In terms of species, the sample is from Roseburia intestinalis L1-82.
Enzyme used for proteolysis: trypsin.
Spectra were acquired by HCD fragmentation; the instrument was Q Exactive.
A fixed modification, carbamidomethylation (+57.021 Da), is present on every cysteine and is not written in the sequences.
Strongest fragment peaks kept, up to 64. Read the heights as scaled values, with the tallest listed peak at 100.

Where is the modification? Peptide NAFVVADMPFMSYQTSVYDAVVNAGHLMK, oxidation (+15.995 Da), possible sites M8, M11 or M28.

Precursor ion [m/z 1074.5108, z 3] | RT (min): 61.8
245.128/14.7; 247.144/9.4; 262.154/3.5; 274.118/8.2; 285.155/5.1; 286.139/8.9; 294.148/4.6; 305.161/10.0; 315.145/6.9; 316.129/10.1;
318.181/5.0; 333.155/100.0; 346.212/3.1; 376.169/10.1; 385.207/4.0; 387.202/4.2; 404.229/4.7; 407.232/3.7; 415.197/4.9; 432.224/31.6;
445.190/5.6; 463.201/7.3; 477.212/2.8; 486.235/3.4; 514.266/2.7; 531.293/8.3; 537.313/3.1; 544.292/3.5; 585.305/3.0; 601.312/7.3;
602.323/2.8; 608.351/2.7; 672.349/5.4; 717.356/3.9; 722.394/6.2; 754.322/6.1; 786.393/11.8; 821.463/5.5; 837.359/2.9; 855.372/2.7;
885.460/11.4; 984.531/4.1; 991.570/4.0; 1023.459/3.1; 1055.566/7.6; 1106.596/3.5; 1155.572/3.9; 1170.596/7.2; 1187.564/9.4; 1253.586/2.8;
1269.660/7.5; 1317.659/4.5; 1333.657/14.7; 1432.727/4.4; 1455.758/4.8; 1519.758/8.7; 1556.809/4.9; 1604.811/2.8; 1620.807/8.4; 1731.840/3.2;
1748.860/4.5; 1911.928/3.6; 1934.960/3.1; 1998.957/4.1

With the modification at M28, the peptide reads NAFVVADMPFMSYQTSVYDAVVNAGHLM[Oxidation]K. The evidence from y7 at 786.393, y8 at 885.460 and y12 at 1333.657 fits M28 and not M11. Localization to M28 is in line with y7 at 786.393, y8 at 885.460 and y12 at 1333.657; localization to M8 is not.

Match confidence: 0.99
Ions assigned:
ion	m/z
y2	294.148
y3	407.232
y4	544.292
y5	601.312
y6	672.349
y7	786.393
y8	885.460
y9	984.531
y10	1055.566
y11	1170.596
y12	1333.657
y13	1432.727
y14	1519.758
y15	1620.807
y16	1748.860
y17	1911.928
y18	1998.957
y21^2	1187.564
b3	333.155
b4	432.224
b5	531.293
b7	717.356
y5-CH4SO	537.313
y6-CH4SO	608.351
y7-CH4SO	722.394
y8-CH4SO	821.463
y10-CH4SO	991.570
y11-CH4SO	1106.596
y12-CH4SO	1269.660
y14-CH4SO	1455.758
y15-CH4SO	1556.809
y16-NH3	1731.840
y18-CH4SO	1934.960
y21-CH4SO^2	1155.572
b3-H2O	315.145
b3-NH3	316.129
b4-NH3	415.197
b5-NH3	514.266
b6-NH3	585.305
a3	305.161
a4	404.229
int(PF)	245.128
int(FV)	247.144
int(VNA)	285.155
int(VAD)	286.139
int(AFV)	318.181
int(FVV)	346.212
int(MPF)	376.169
int(VVAD)	385.207
int(PFMS)	463.201
int(PFMSYQ)	754.322